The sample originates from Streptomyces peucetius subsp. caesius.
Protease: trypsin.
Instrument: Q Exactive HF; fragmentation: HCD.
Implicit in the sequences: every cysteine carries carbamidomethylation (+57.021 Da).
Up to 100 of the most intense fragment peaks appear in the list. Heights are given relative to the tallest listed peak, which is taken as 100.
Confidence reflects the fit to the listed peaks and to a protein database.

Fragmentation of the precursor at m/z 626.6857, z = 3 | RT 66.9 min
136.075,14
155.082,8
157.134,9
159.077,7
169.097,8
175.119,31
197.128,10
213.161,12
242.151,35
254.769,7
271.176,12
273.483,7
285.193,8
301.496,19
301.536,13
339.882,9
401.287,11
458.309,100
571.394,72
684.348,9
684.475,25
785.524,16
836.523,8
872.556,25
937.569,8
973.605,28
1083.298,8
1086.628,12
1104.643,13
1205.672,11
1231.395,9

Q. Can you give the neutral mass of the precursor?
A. Result 1877.035 Da; calc: (m/z − 1.00728) × 3.

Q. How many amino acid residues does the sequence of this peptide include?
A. Peptide length = 19 residues.

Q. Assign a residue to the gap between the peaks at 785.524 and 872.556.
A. Taking the difference yields 87.032, in agreement with serine (S), residue mass 87.032.

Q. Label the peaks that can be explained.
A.
175.119  y1
401.287  y3
458.309  y4
571.394  y5
684.475  y6
785.524  y7
872.556  y8
973.605  y9
1104.643  y10
242.151  b3
271.176  y2-NH3
1086.628  y10-H2O
159.077  int TG

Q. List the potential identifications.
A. GALATGTTTMTSTLLGLLR
Confidence: 99%

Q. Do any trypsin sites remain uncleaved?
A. Zero missed sites.

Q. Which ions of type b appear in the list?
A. b3.

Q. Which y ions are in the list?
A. y1, y3, y4, y5, y6, y7, y8, y9 and y10.